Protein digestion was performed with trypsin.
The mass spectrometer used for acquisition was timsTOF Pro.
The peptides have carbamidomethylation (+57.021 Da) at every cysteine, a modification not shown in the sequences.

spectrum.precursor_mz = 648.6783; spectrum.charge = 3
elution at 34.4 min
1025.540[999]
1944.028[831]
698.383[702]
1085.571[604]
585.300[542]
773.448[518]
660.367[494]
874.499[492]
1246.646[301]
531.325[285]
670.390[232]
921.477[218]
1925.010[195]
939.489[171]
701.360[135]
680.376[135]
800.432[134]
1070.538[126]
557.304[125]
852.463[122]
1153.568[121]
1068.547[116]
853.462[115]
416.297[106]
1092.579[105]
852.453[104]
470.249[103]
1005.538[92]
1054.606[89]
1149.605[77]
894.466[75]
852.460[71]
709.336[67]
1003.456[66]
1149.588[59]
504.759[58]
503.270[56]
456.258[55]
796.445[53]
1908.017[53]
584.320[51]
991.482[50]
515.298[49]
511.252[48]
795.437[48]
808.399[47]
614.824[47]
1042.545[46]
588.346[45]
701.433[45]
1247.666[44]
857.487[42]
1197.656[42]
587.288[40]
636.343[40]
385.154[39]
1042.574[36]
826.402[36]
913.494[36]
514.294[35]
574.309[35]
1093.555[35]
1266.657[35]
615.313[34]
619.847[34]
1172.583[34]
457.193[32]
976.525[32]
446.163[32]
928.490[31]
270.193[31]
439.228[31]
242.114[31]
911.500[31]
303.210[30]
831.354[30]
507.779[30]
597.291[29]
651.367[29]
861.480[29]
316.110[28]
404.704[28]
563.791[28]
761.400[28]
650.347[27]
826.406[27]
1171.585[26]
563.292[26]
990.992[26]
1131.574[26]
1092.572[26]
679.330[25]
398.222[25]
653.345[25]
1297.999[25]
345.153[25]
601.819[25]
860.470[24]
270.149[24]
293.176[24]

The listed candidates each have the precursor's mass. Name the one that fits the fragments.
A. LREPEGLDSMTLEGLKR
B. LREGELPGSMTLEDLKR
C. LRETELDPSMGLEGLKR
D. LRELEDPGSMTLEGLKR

The answer is B. Compare the matched b and y ions: 6 for A, 23 for B, 5 for C and 3 for D.

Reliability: 99%
Matched peaks: 242.114: int PGS | 270.193: b2 | 303.210: y2 | 398.222: b7++ | 416.297: y3 | 439.228: b4-NH3 | 456.258: b4 | 470.249: b9++ | 503.270: y8++ | 514.294: y4-NH3 | 531.325: y4 | 557.304: a5 | 585.300: b5 | 587.288: int PGSMTL | 614.824: y11-H2O++ | 615.313: y11-NH3++ | 660.367: y5 | 670.390: a6 | 680.376: y12++ | 698.383: b6 | 773.448: y6 | 795.437: b7 | 852.460: b8 | 874.499: y7 | 911.500: a9 | 921.477: b9-H2O | 939.489: b9 | 1005.538: y8 | 1070.538: b10 | 1092.572: y9 | 1131.574: y10-H2O | 1149.588: y10 | 1153.568: b11-H2O | 1171.585: b11 | 1172.583: b11 isotope | 1246.646: y11 | 1266.657: b12-H2O | 1944.028: precursor